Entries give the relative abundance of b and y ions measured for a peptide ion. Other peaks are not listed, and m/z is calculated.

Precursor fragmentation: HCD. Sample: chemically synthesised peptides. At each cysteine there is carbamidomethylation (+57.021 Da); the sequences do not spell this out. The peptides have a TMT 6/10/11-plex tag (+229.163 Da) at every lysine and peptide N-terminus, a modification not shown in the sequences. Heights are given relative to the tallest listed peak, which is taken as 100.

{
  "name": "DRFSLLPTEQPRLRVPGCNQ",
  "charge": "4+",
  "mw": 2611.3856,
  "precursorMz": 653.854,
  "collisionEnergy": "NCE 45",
  "mz": [147.076, 251.153, 261.119, 324.687, 345.197, 368.203, 424.745, 481.287, 501.298, 529.813, 557.312, 575.224, 580.337, 598.819, 644.859, 662.849, 708.888, 735.399, 757.414, 826.420, 848.483, 961.567],
  "RelativeIntensity": [42, 55, 10, 9, 85, 45, 43, 100, 7, 29, 10, 25, 28, 14, 23, 12, 17, 13, 12, 38, 28, 38],
  "assignment": ["y1", "b2^2", "y2", "b3^2", "b1", "b4^2", "b5^2", "b6^2", "b2", "b7^2", "b12^3", "y5", "b8^2", "y10^2", "b9^2", "y11^2", "b10^2", "b4", "b11^2", "y14^2", "b5", "b6"]
}

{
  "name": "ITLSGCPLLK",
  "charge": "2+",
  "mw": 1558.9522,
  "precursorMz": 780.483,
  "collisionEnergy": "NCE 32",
  "mz": [343.254, 376.276, 444.302, 489.360, 557.386, 602.444, 609.360, 644.418, 699.497, 701.440, 859.527, 861.470, 916.549, 958.523, 1003.581, 1071.607, 1116.665, 1184.691, 1217.713],
  "RelativeIntensity": [100, 90, 54, 34, 44, 4, 1, 32, 75, 15, 10, 44, 23, 1, 33, 15, 15, 15, 40],
  "assignment": ["b1", "y1", "b2", "y2", "b3", "y3", "y9^2", "b4", "y4", "b5", "y5", "b6", "y6", "b7", "y7", "b8", "y8", "b9", "y9"]
}

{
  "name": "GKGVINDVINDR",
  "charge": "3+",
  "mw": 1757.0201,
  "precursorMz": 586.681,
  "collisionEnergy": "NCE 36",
  "mz": [175.119, 287.192, 290.146, 322.728, 351.239, 400.773, 404.189, 457.315, 514.337, 517.273, 571.850, 616.341, 621.385, 677.927, 701.471, 731.368, 734.948, 736.425, 792.461, 845.411, 958.495, 1057.564, 1114.585, 1142.693, 1241.762],
  "RelativeIntensity": [46, 2, 2, 3, 6, 23, 3, 12, 10, 6, 100, 33, 34, 12, 1, 5, 5, 2, 30, 11, 9, 1, 5, 2, 1],
  "assignment": ["y1", "b1", "y2", "b2^2", "b3^2", "b4^2", "y3", "b5^2", "b6^2", "y4", "b7^2", "y5", "b8^2", "b9^2", "b3", "y6", "b10^2", "y11^2", "b11^2", "y7", "y8", "y9", "y10", "b7", "b8"]
}

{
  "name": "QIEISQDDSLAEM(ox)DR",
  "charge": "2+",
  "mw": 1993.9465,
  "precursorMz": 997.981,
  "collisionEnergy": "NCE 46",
  "mz": [175.119, 290.146, 358.229, 471.313, 600.355, 713.440, 800.472, 928.530, 1043.557, 1158.584, 1245.616],
  "RelativeIntensity": [65, 14, 100, 32, 65, 15, 6, 2, 3, 3, 2],
  "assignment": ["y1", "y2", "b1", "b2", "b3", "b4", "b5", "b6", "b7", "b8", "b9"]
}

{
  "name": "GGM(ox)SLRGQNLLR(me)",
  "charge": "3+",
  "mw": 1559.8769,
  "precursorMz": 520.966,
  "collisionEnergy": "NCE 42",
  "mz": [189.135, 287.192, 302.219, 344.213, 415.303, 424.237, 435.767, 491.249, 492.309, 516.777, 529.346, 535.825, 573.798, 578.281, 609.343, 630.340, 657.404, 686.882, 714.426],
  "RelativeIntensity": [100, 10, 11, 26, 10, 2, 8, 10, 100, 5, 17, 68, 16, 13, 6, 5, 10, 2, 47],
  "assignment": ["y1", "b1", "y2", "b2", "y3", "b6^2", "y7^2", "b3", "y8^2", "b8^2", "y4", "y9^2", "b9^2", "b4", "y10^2", "b10^2", "y5", "b11^2", "y6"]
}

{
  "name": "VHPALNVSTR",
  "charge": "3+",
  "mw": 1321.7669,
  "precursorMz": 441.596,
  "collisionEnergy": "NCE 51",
  "mz": [175.119, 233.652, 276.167, 282.179, 317.697, 329.239, 363.199, 462.267, 466.298, 576.310, 689.394, 760.431],
  "RelativeIntensity": [26, 8, 4, 7, 2, 100, 8, 4, 75, 6, 3, 2],
  "assignment": ["y1", "b2^2", "y2", "b3^2", "b4^2", "b1", "y3", "y4", "b2", "y5", "y6", "y7"]
}

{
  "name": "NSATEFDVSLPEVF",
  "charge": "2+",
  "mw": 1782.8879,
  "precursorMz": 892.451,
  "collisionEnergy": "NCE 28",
  "mz": [166.086, 265.155, 344.213, 394.197, 431.245, 491.250, 502.282, 603.330, 604.334, 732.373, 879.441, 994.468, 1093.536, 1180.568, 1181.573, 1293.652],
  "RelativeIntensity": [3, 16, 1, 2, 1, 100, 5, 5, 6, 17, 10, 29, 25, 32, 14, 69],
  "assignment": ["y1", "y2", "b1", "y3", "b2", "y4", "b3", "b4", "y5", "b5", "b6", "b7", "b8", "b9", "y10", "b10"]
}

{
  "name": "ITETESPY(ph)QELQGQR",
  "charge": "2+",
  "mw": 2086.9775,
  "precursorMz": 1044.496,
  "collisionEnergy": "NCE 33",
  "mz": [175.119, 303.178, 343.254, 360.199, 444.302, 488.258, 573.345, 599.766, 601.342, 674.392, 730.384, 803.435, 858.443, 890.467, 987.520, 1198.525, 1230.549, 1285.557, 1414.600, 1487.650, 1515.648, 1600.734, 1644.690, 1745.738, 1913.873],
  "RelativeIntensity": [44, 9, 100, 37, 41, 23, 63, 4, 35, 32, 9, 76, 4, 67, 17, 36, 6, 33, 4, 9, 17, 6, 4, 16, 5],
  "assignment": ["y1", "y2", "b1", "y3", "b2", "y4", "b3", "y9^2", "y5", "b4", "y6", "b5", "y7", "b6", "b7", "y9", "b8", "y10", "y11", "b10", "y12", "b11", "y13", "y14", "b14"]
}

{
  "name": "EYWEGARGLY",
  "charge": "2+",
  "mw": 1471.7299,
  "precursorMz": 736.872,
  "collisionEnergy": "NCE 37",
  "mz": [182.081, 295.165, 359.213, 508.288, 522.276, 561.282, 589.793, 636.346, 646.335, 708.355, 765.389, 837.398, 894.419, 951.468, 965.457, 1114.532],
  "RelativeIntensity": [32, 9, 100, 8, 80, 40, 17, 94, 12, 61, 28, 79, 70, 64, 51, 96],
  "assignment": ["y1", "y2", "b1", "y4", "b2", "b7^2", "b8^2", "y6", "b9^2", "b3", "y7", "b4", "b5", "y8", "b6", "y9"]
}

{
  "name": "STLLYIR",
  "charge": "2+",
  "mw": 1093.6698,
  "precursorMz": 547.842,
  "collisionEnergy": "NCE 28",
  "mz": [175.119, 288.203, 317.202, 418.250, 451.266, 531.334, 564.350, 644.418, 677.434, 807.481, 920.565],
  "RelativeIntensity": [100, 4, 12, 5, 4, 18, 4, 48, 2, 52, 23],
  "assignment": ["y1", "y2", "b1", "b2", "y3", "b3", "y4", "b4", "y5", "b5", "b6"]
}

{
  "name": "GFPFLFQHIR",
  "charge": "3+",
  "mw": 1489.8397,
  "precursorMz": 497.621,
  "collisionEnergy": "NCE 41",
  "mz": [175.119, 213.135, 287.192, 288.203, 425.262, 434.260, 531.313, 553.320, 678.381, 700.389, 791.465, 813.473, 960.541],
  "RelativeIntensity": [16, 2, 15, 8, 14, 100, 8, 13, 28, 22, 4, 8, 2],
  "assignment": ["y1", "y3^2", "b1", "y2", "y3", "b2", "b3", "y4", "b4", "y5", "b5", "y6", "y7"]
}